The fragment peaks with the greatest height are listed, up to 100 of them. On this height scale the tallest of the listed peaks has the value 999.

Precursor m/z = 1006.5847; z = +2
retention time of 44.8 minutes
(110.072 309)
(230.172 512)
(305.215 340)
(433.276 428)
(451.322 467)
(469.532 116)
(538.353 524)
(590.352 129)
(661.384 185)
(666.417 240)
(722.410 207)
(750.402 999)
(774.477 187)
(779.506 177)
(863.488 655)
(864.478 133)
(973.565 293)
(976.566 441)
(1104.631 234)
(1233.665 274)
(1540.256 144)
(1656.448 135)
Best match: (+304.21)-QSTEILQELQSK(+304.21) (0.99)
Chemical formula: C75[13C]14H152N18[15N]4O29
Mass error: +5.1 ppm
Intensity explained: 70%
Source protein: Endophilin-A3 (Sh3gl3, Q62421)
Location: 228-239
Protein's organism: Mus musculus
What each peak is: 750.402 -> b4, 863.488 -> b5, 538.353 -> y2, 451.322 -> y1, 976.566 -> b6, 433.276 -> b1, 305.215 -> whole tag, 1233.665 -> b8, 666.417 -> y3, 1104.631 -> b7, 722.410 -> a4, 779.506 -> y4

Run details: The sample was sourced from Mus musculus. Experimental condition: material: medial prefrontal cortex. enzyme=trypsin. The instrument used was Orbitrap Fusion Lumos.